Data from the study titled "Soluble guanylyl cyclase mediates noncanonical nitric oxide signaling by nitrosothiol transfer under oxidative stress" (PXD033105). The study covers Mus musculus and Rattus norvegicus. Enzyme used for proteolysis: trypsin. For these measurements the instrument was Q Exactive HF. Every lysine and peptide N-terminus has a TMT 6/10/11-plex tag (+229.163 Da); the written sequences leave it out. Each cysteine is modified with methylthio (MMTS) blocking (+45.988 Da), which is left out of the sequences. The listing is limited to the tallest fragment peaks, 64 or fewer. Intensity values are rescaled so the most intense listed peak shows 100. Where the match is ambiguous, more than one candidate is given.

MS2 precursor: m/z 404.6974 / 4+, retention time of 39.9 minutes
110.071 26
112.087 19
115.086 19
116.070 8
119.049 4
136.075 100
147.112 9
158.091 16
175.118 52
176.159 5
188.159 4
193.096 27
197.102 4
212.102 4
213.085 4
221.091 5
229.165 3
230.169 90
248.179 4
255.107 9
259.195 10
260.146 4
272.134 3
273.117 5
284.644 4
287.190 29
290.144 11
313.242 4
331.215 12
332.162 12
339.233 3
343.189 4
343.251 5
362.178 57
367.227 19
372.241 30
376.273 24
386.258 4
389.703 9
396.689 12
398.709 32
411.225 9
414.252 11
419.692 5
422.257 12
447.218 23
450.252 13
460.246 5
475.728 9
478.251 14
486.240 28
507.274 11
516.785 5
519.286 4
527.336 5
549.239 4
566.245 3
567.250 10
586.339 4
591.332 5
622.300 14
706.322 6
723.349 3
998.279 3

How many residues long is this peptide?
The peptide has 12 residues.

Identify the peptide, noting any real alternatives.
GYGDRDGYGRDR - firm, 99%

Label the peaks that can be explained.
112.087 → immonium R-NH3
136.075 → immonium Y
158.091 → y1-NH3+
175.118 → y1+
193.096 → YG-CO internal
221.091 → YG internal
230.169 → whole tag
259.195 → a1+
272.134 → y2-H2O+
273.117 → y2-NH3+
287.190 → b1+
290.144 → y2+
332.162 → y8+++
362.178 → y6++
389.703 → b5++
419.692 → y7++
422.257 → a2+
447.218 → b6++
450.252 → b2+
475.728 → b7++
486.240 → y4-NH3+
507.274 → b3+
622.300 → b4+
706.322 → y6-NH3+
723.349 → y6+

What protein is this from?
RNA binding motif protein, X-linked-like-1 (Rbmxl1, Q91VM5, Mus musculus), residues 256 to 267; number of other genes with the same peptide: 3.

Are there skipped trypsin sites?
Yes, 2: after R5 and R10.

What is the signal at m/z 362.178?
The peak at m/z 362.178 is assigned to y6++, which represents the last 6 residues (GYGRDR), charge 2+.